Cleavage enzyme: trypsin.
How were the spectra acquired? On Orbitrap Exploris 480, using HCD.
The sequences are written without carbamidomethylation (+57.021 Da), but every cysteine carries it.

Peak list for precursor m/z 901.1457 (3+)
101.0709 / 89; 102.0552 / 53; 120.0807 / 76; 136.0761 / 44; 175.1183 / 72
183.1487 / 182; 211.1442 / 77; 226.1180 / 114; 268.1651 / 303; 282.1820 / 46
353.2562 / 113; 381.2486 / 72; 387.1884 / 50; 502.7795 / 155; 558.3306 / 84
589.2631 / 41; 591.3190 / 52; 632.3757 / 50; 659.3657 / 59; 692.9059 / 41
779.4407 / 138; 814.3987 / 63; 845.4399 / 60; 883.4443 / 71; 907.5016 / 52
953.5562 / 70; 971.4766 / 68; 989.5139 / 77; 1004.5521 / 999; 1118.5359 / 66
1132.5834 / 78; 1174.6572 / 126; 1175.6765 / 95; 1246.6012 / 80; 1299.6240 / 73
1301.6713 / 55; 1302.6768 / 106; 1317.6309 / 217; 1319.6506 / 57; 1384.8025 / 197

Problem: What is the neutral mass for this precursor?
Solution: 2700.415 Da, from (m/z − 1.00728) × 3.

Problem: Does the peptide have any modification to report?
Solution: No, there is none to report.

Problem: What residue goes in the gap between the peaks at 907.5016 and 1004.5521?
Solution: The gap equals 97.0505 and corresponds to proline (P), which has a residue mass of 97.0528.

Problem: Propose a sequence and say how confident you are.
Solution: {"APIYLTADGSEQAPIGIPQFSGLTVR": "secure"}

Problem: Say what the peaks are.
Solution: 101.0709 = immonium Q; 102.0552 = immonium E; 120.0807 = immonium F; 136.0761 = immonium Y; 175.1183 = y1; 183.1487 = int(PI-CO); 211.1442 = int(PI); 226.1180 = int(PQ); 268.1651 = int(PIG); 282.1820 = b3; 381.2486 = int(PIGI); 502.7795 = y9^2; 558.3306 = b5; 632.3757 = y6; 659.3657 = b6; 692.9059 = y13^2; 779.4407 = y7; 845.4399 = b8; 907.5016 = y8; 971.4766 = b10-H2O; 1004.5521 = y9; 1118.5359 = b11; 1174.6572 = y11; 1246.6012 = b12; 1299.6240 = b13-H2O; 1317.6309 = b13; 1384.8025 = y13

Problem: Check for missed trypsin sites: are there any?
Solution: Count: 0.

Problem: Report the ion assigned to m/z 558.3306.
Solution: m/z: 558.3306 | Ion: b5 | Description: the first 5 residues (APIYL), charge 1+

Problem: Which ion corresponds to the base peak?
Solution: m/z 1004.5521 is identified as y9, representing the last 9 residues (PQFSGLTVR), charge 1+.